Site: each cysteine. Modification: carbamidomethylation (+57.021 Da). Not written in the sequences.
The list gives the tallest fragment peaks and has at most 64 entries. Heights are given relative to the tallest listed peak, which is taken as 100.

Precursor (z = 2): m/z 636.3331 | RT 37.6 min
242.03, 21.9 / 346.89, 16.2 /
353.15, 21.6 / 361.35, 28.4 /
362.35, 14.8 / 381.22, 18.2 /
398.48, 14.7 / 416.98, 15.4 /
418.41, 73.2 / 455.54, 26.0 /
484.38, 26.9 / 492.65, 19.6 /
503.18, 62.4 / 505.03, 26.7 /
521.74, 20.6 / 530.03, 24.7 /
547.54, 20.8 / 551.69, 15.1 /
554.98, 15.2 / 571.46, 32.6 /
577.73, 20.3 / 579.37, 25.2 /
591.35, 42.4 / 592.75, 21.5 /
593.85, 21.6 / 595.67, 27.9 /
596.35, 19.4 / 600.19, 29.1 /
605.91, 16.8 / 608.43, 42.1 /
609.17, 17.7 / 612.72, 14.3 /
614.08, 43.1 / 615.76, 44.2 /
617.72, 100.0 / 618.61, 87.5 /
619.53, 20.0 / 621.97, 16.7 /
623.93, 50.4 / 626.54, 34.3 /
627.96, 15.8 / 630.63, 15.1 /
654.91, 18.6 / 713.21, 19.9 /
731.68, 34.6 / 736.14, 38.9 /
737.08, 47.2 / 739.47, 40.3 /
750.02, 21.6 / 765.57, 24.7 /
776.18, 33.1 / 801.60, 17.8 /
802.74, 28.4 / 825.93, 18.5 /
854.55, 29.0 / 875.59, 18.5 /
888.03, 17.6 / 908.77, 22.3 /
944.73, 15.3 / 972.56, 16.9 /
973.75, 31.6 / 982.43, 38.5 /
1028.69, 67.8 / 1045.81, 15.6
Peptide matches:
1. LDAAVAALEGADR, probability 99%
Monoisotopic mass: 1270.6517 Da; Precursor mass error: -0.1 ppm; Intensity explained: 12%; Bonds covered: 6 of 12; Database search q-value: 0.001; Precursor neutral mass: 1270.652 Da
Matched peaks:
y3	361.35
y4	418.41
y5	547.54
y7	731.68
y8	802.74
b9	854.55
y10	972.56

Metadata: Species: Verticillium longisporum. The protease used was trypsin. The instrument was LTQ Orbitrap Velos, and the fragmentation method was CID. The fragment scans are low resolution (about ±0.5 m/z).